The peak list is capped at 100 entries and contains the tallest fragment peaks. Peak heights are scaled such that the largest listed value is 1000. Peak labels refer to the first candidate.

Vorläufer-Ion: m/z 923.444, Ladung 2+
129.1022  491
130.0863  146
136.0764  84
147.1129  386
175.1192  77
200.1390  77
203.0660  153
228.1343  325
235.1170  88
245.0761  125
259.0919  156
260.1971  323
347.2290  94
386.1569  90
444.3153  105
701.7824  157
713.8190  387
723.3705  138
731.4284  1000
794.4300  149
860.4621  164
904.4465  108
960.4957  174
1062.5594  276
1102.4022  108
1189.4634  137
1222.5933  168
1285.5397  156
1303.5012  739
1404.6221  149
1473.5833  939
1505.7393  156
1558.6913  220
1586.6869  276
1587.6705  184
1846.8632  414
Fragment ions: y1 (147.11); y2 (260.20); y4 (444.32); b3 (386.16); b11 (1189.46); b12 (1303.50); b13(2+) (701.78); b14 (1473.58); b15 (1586.69); y1-H2O (129.10); y1-NH3 (130.09); a15 (1558.69)
Proposed peptide: [Acetyl]-VDEAGDRDDSSNVAIIK (confidence 90%)
Modified residues: acetylation on the N-terminus; Elemental formula: C75H124N22O32; Calculated mass: 1844.8752 Da; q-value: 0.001; Precursor neutral mass: 1844.873 Da; Residues the ladder does not order: V1-E3, A4-S11
Further peaks fit a co-eluting peptide: SDEEYC[Carbamidomethyl]TTEPSSLSLK [z=2] - b2 (203.07); y3 (347.23); y7 (731.43); y10 (1062.56); y11 (1222.59)

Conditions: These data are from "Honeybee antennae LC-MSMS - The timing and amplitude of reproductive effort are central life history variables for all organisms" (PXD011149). Species of origin: Apis mellifera. Enzymatic digestion was performed using trypsin. The instrument was Q Exactive.